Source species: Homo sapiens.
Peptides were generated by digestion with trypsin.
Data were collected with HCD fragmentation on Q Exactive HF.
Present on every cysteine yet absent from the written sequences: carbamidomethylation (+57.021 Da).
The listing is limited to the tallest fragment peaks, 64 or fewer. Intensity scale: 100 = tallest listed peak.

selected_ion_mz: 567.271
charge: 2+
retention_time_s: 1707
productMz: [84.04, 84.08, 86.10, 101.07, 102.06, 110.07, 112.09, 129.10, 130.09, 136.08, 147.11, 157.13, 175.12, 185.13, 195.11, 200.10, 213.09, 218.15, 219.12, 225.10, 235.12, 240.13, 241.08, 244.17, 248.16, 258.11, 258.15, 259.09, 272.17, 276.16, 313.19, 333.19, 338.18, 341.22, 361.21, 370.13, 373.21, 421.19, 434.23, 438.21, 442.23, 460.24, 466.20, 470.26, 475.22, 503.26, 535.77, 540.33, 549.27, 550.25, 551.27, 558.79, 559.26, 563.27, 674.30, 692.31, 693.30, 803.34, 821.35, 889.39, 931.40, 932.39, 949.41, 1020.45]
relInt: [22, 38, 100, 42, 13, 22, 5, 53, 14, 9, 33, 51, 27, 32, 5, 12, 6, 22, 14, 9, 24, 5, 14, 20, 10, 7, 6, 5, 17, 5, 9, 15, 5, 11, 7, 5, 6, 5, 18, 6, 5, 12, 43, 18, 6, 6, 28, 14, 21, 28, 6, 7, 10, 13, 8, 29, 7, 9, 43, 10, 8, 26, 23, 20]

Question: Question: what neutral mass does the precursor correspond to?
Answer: It is 1132.527 Da, since (m/z − 1.00728) × 2 gives that value.

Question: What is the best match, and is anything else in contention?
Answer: LAQEEESEAK
Estimated confidence: 0.99

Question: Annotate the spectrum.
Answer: 86.10 = imm. L/I, 129.10 = y1-H2O, 157.13 = a2, 466.20 = y8-H2O++, 821.35 = y7, 101.07 = imm. Q, 84.08 = imm. K-NH3, 147.11 = y1, 185.13 = b2, 692.31 = y6, 932.39 = y8-NH3, 949.41 = y8, 218.15 = y2, 84.04 = imm. E-H2O, 1020.45 = y9, 434.23 = y4, 241.08 = int. EE-H2O, 130.09 = y1-NH3, 563.27 = y5, 102.06 = imm. E, 200.10 = int. AQ, 803.34 = y7-H2O, 313.19 = b3, 931.40 = y8-H2O, 674.30 = y6-H2O, 258.11 = int. QE, 259.09 = int. EE, 442.23 = b4

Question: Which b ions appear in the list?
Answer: b2, b3 and b4.